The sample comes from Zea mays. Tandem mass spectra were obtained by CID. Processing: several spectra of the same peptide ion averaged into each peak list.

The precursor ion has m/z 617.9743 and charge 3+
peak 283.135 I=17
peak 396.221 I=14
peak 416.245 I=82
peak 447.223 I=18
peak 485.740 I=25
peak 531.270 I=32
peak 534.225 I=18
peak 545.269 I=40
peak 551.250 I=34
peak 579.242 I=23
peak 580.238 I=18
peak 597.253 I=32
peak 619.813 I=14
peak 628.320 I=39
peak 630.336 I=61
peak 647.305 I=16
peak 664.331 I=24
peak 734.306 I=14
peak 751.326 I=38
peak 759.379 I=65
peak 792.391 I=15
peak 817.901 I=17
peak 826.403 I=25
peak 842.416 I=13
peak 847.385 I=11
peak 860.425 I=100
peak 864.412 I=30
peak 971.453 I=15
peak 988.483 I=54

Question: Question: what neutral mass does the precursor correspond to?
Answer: 1850.901 Da [(m/z − 1.00728) × 3].

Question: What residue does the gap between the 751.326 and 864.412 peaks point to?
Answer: Observed 113.086, residue mass 113.084, matched to leucine or isoleucine (L/I).

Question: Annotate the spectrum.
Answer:
416.245: y4
531.270: y5
630.336: y6
759.379: y7
860.425: y8
988.483: y9
628.320: y12^2
826.403: y16^2
597.253: b6
751.326: b8
864.412: b9
842.416: y8-H2O
971.453: y9-NH3
485.740: y9-H2O^2
619.813: y12-NH3^2
817.901: y16-NH3^2
579.242: b6-H2O
734.306: b8-NH3
847.385: b9-NH3
283.135: int. PAN
396.221: int. PGLQ
551.250: int. PANNPG
580.238: b6-H2O iso1

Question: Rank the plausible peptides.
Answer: EAPANNPGLQTEVDPATK (confident, 99%)